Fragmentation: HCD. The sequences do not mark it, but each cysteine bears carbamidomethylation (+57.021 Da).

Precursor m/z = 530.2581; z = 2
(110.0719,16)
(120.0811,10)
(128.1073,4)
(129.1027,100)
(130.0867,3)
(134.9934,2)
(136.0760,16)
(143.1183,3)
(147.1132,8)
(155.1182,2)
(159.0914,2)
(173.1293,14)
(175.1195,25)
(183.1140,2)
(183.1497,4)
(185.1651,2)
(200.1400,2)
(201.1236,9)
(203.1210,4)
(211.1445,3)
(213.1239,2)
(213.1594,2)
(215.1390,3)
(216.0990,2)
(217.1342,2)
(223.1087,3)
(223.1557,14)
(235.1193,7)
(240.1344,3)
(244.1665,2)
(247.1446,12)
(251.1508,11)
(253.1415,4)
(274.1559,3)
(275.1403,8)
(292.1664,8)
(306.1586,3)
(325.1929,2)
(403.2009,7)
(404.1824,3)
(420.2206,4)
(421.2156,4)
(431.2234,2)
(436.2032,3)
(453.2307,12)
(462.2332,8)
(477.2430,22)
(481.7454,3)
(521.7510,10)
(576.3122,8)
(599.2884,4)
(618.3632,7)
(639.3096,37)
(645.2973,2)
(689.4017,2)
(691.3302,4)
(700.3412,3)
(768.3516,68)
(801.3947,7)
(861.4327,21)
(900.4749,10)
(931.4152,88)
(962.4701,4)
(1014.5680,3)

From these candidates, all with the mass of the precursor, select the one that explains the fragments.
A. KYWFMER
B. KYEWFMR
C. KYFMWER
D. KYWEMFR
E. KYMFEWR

Candidate B, KYEWFMR.

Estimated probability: 0.99
Ions assigned: 175.1195 -> y1+, 306.1586 -> y2+, 453.2307 -> y3+, 639.3096 -> y4+, 768.3516 -> y5+, 931.4152 -> y6+, 292.1664 -> b2+, 436.2032 -> y3-NH3+, 274.1559 -> b2-H2O+, 275.1403 -> b2-NH3+, 403.2009 -> b3-H2O+, 404.1824 -> b3-NH3+, 521.7510 -> parent-NH3++, 120.0811 -> immonium F, 136.0760 -> immonium Y, 159.0914 -> immonium W